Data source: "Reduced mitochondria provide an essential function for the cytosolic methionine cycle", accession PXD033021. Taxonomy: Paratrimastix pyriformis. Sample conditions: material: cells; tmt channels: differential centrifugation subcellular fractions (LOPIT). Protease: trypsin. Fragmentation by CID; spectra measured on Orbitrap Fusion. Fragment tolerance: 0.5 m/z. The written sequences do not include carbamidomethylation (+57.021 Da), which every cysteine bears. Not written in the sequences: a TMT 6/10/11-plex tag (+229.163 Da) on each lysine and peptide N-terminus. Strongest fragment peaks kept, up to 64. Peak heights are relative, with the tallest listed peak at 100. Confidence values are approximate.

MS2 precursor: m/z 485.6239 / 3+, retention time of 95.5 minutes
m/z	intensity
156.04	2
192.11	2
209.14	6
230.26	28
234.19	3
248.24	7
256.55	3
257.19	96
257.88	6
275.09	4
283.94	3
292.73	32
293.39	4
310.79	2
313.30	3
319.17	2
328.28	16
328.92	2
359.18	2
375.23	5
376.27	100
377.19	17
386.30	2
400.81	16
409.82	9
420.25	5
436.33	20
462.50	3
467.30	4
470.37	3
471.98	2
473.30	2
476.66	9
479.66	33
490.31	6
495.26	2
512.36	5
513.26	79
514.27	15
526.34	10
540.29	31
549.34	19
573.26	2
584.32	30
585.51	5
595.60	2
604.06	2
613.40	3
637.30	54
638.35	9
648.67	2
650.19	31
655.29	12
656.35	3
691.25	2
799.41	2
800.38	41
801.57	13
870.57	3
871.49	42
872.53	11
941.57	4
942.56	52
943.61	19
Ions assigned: 376.27 (y1 +K), 513.26 (y2 +H), 257.19 (y2++), 584.32 (y3 +A), 292.73 (y3++), 655.29 (y4 +A), 328.28 (y4++), 409.82 (y5++ +Y), 490.31 (b2 +FL), 637.30 (b3 +F), 800.38 (b4 +Y), 400.81 (b4++), 871.49 (b5 +A), 436.33 (b5++), 942.56 (b6 +A), 495.26 (y2-H2O), 540.29 (b7++ or y7++), 479.66 (precursor-H2O+++), 514.27 (y2 isotope), 585.51 (y3 isotope), 638.35 (b3 isotope), 656.35 (y4 isotope), 801.57 (b4 isotope), 872.53 (b5 isotope), 943.61 (b6 isotope)
Peptide: FLFYAAHK
Certainty: very strong
Modified residues: only the fixed ones
Molecular formula: C67[13C]8H109N13[15N]2O14
Mass error: +0.8 ppm
Explained intensity: 78%
Bond coverage: 6 of 7
Protein's organism: Paratrimastix pyriformis
Measured neutral mass: 1453.850 Da